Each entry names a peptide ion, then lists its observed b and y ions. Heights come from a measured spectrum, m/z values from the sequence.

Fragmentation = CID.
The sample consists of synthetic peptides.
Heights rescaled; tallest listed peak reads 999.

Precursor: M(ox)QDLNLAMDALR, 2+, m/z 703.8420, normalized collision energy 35
276.101 108 b2
288.203 111 y2
338.676 53 y6^2+
359.240 186 y3
391.128 214 b3
395.218 10 y7^2+
452.239 11 y8^2+
474.267 474 y4
504.212 263 b4
508.781 20 y9^2+
566.295 228 y10^2+
605.308 548 y5
618.255 519 b5
630.324 124 y11^2+
676.345 999 y6
731.339 331 b6
789.429 381 y7
802.376 166 b7
903.472 676 y8
933.417 212 b8
1016.556 277 y9
1048.444 88 b9
1119.481 82 b10
1131.583 426 y10
1232.565 143 b11
1259.641 44 y11

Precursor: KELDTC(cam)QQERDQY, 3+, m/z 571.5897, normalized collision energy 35
182.081 61 y1
258.145 8 b2
294.155 4 b5^2+
310.140 8 y2
355.659 3 y5^2+
371.229 24 b3
374.171 18 b6^2+
419.688 14 y6^2+
425.167 17 y3
438.200 61 b7^2+
483.717 28 y7^2+
486.256 23 b4
502.229 140 b8^2+
566.751 3 b9^2+
581.268 49 y4
587.304 20 b5
614.257 19 y9^2+
644.801 95 b10^2+
671.770 17 y10^2+
702.315 107 b11^2+
710.310 83 y5
728.312 16 y11^2+
747.334 50 b6
766.344 999 b12^2+
792.833 9 y12^2+
838.369 46 y6
875.393 20 b7
966.428 12 y7
1003.451 6 b8
1126.458 1 y8
1403.622 1 b11

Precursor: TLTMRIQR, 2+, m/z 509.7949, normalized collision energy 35
175.119 485 y1
215.139 208 b2
302.168 7 b5^2+
303.178 112 y2
316.187 93 b3
352.205 109 y5^2+
402.729 262 y6^2+
416.262 338 y3
447.227 11 b4
459.271 152 y7^2+
572.363 22 y4
603.328 212 b5
703.403 39 y5
716.412 119 b6
804.451 90 y6
844.471 999 b7
917.535 3 y7

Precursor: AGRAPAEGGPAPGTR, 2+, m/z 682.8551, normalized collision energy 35
276.167 14 y2
285.167 230 b3
327.172 6 b7^2+
328.180 69 y7^2+
333.188 17 y3
355.683 10 b8^2+
356.204 140 b4
384.193 12 b9^2+
430.241 322 y4
453.257 11 b5
468.238 15 b11^2+
501.278 33 y5
505.257 99 y11^2+
524.294 70 b6
540.775 26 y12^2+
545.275 15 b13^2+
595.799 14 b14^2+
598.331 176 y6
618.826 95 y13^2+
647.337 42 y14^2+
653.337 773 b7
655.352 124 y7
710.358 49 b8
712.374 999 y8
767.379 106 b9
841.416 142 y9
864.432 38 b10
912.453 80 y10
935.469 704 b11
1009.506 804 y11
1032.522 8 b12
1080.543 436 y12
1089.544 33 b13
1190.591 103 b14
1236.644 4 y13

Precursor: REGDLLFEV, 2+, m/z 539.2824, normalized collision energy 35
247.129 89 y2
286.145 6 b5^2+
286.151 6 b2
342.687 3 b6^2+
343.172 5 b3
394.197 149 y3
416.222 139 b7^2+
458.199 24 b4
480.743 999 b8^2+
507.281 40 y4
571.283 47 b5
620.365 5 y5
684.367 329 b6
735.392 6 y6
792.414 2 y7
831.436 432 b7
960.479 184 b8

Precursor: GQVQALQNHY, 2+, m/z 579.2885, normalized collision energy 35
182.081 59 y1
186.087 371 b2
285.156 325 b3
319.140 58 y2
373.185 35 y6^2+
413.214 140 b4
433.183 395 y3
437.214 97 y7^2+
484.251 280 b5
486.749 767 y8^2+
488.752 275 b9^2+
550.778 28 y9^2+
561.242 999 y4
597.336 376 b6
674.326 714 y5
725.394 220 b7
745.363 952 y6
839.437 39 b8
873.421 812 y7
972.490 520 y8
976.496 63 b9

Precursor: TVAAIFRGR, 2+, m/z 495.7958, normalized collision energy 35
175.119 168 y1
201.123 472 b2
232.140 188 y2
268.159 43 y4^2+
272.160 386 b3
324.701 231 y5^2+
343.198 239 b4
360.219 194 y6^2+
380.229 39 b7^2+
388.242 102 y3
395.738 999 y7^2+
408.740 23 b8^2+
445.272 302 y8^2+
456.282 139 b5
535.310 359 y4
603.350 29 b6
648.394 235 y5
719.431 217 y6
759.451 117 b7
790.468 444 y7
816.473 210 b8
889.537 4 y8

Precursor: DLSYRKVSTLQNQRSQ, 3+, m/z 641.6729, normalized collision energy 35
229.118 75 b2
234.108 28 y2
259.638 4 y4^2+
316.150 37 b3
318.161 2 b5^2+
380.688 30 y6^2+
382.208 17 b6^2+
390.210 136 y3
431.743 126 b7^2+
437.230 45 y7^2+
475.259 38 b8^2+
479.214 14 b4
487.754 22 y8^2+
518.268 376 y4
525.783 35 b9^2+
531.270 40 y9^2+
580.805 55 y10^2+
582.325 69 b10^2+
632.311 706 y5
635.315 70 b5
644.852 7 y11^2+
646.354 20 b11^2+
703.375 146 b12^2+
722.903 49 y12^2+
760.370 571 y6
763.410 99 b6
767.405 40 b13^2+
804.434 182 y13^2+
845.455 192 b14^2+
847.950 999 y14^2+
862.478 99 b7
873.454 174 y7
888.971 149 b15^2+
904.492 4 y15^2+
949.510 36 b8
974.501 79 y8
1050.558 22 b9
1061.533 119 y9
1160.602 21 y10
1163.642 40 b10
1288.697 3 y11
1291.700 11 b11
1405.743 2 b12
1533.802 2 b13

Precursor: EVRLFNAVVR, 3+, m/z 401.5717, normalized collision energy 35
137.597 4 y2^2+
175.119 42 y1
187.132 85 y3^2+
222.650 89 y4^2+
229.118 4 b2
274.187 999 y2
279.672 247 y5^2+
323.190 55 b5^2+
353.206 27 y6^2+
373.256 789 y3
380.211 51 b6^2+
385.219 11 b3
409.748 1 y7^2+
415.730 37 b7^2+
444.293 347 y4
465.264 21 b8^2+
487.798 63 y8^2+
498.303 8 b4
537.333 3 y9^2+
558.336 177 y5
645.372 16 b5
705.404 3 y6
759.415 4 b6
830.452 9 b7
929.520 1 b8
1028.589 1 b9

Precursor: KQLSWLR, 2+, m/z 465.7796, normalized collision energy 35
175.119 51 y1
229.142 1 b4^2+
257.161 39 b2
281.161 5 y4^2+
288.203 59 y2
322.182 1 b5^2+
370.245 38 b3
401.732 28 y6^2+
457.277 862 b4
474.282 47 y3
561.314 225 y4
643.356 13 b5
674.398 647 y5
756.440 45 b6
802.457 999 y6

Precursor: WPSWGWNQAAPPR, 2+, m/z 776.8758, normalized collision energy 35
272.172 32 y2
284.139 36 b2
320.182 2 y6^2+
369.224 999 y3
371.171 115 b3
377.204 1 y7^2+
440.262 217 y4
470.243 6 y8^2+
511.299 156 y5
557.251 63 b4
591.794 26 y10^2+
614.272 42 b5
635.310 40 y11^2+
639.357 131 y6
683.836 472 y12^2+
753.400 365 y7
800.352 45 b6
914.394 36 b7
939.480 188 y8
996.501 570 y9
1042.453 26 b8
1113.490 42 b9
1182.580 217 y10
1184.527 396 b10
1269.612 262 y11
1281.580 14 b11
1366.665 51 y12
1378.633 19 b12

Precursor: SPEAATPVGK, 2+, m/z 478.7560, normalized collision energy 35
147.113 14 y1
185.092 298 b2
204.134 132 y2
251.155 12 y5^2+
303.203 16 y3
314.135 428 b3
322.192 6 y7^2+
385.172 440 b4
400.255 921 y4
435.240 827 y9^2+
456.209 369 b5
501.303 627 y5
557.257 197 b6
572.340 999 y6
643.377 909 y7
654.309 7 b7
753.378 99 b8
772.420 742 y8
810.399 24 b9
869.473 9 y9

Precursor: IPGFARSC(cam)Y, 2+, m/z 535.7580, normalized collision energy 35
182.081 9 y1
211.144 16 b2
268.166 4 b3
293.126 1 y4^2+
321.690 1 b6^2+
342.112 4 y2
365.206 1 b7^2+
402.179 3 y6^2+
415.234 10 b4
429.144 5 y3
430.690 17 y7^2+
445.221 22 b8^2+
479.216 999 y8^2+
486.271 6 b5
585.245 11 y4
642.372 5 b6
656.282 48 y5
729.404 4 b7
803.350 20 y6
860.372 106 y7
889.435 11 b8
957.425 54 y8

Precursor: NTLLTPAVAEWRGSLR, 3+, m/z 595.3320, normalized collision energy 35
175.119 2 y1
188.121 16 y3^2+
216.098 87 b2
288.203 1 y2
329.182 102 b3
375.235 7 y3
387.722 7 y6^2+
432.257 4 y4
442.266 66 b4
452.243 7 y7^2+
487.762 17 y8^2+
537.296 6 y9^2+
543.314 28 b5
588.358 11 y5
621.341 116 y11^2+
640.366 2 b6
671.865 535 y12^2+
705.380 5 b13^2+
711.404 3 b7
728.407 999 y13^2+
748.896 5 b14^2+
774.437 3 y6
784.949 765 y14^2+
805.438 3 b15^2+
810.472 3 b8
835.473 15 y15^2+
881.509 2 b9
903.480 1 y7
974.517 1 y8
1010.552 1 b10
1196.631 1 b11